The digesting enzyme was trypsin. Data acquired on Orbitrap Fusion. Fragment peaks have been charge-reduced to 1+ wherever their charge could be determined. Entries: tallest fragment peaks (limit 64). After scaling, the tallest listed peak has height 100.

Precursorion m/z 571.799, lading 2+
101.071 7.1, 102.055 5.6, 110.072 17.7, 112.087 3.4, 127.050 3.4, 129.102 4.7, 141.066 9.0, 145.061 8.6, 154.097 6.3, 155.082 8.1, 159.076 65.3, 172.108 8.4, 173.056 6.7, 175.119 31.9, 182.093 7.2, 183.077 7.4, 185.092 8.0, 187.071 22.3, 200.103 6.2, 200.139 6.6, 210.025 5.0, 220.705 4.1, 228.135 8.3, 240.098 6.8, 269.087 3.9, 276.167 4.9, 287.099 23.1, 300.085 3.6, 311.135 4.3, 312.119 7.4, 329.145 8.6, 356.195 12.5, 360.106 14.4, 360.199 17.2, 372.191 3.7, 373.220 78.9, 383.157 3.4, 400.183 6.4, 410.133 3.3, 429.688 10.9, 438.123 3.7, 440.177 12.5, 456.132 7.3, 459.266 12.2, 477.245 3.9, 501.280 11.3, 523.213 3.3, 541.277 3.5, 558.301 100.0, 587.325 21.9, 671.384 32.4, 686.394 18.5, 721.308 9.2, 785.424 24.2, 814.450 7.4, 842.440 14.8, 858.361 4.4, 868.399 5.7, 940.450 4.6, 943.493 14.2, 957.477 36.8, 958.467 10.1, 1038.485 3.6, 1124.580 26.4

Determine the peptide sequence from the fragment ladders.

The precursor ion at m/z 571.799 carries charge 2+, so its neutral mass is 1141.583 Da.

y fragments, read from the C-terminus, starting with one water and one proton (19.018):
y1 175.119: +156.101 = R
y3 360.199: +185.080 = a gap consistent with A + N, or G + Q
y4 459.266: +99.067 = V
y5 587.325: +128.059 = Q
y6 686.394: +99.069 = V
y7 814.450: +128.056 = Q
y8 943.493: +129.043 = E
Gap from the last y ion to MH+: 199.10 = a gap consistent with A + Q

The b series is read from the N-terminus and starts from a proton (1.007):
b2 200.103: +199.096 = a gap consistent with A + Q
b3 329.145: +129.042 = E

That gives <199.096>EQVQV<185.080>R; these steps do not settle the rest.

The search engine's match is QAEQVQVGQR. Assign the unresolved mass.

- QA: calculated 199.096, observed 199.096
- GQ: calculated 185.080, observed 185.080
The whole peptide comes to 1141.584 Da, against 1141.583 measured.

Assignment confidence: confident
Identified fragments: y1 175.119, y3 360.199, y4 459.266, y5 587.325, y6 686.394, y7 814.450, y8 943.493, b2 200.103, b3 329.145, b2-H2O 182.093, b2-NH3 183.077, b3-H2O 311.135, b3-NH3 312.119, b4-NH3 440.177, a1 101.071, a2 172.108, QVQ internal 356.195, immonium E 102.055, immonium R-NH3 112.087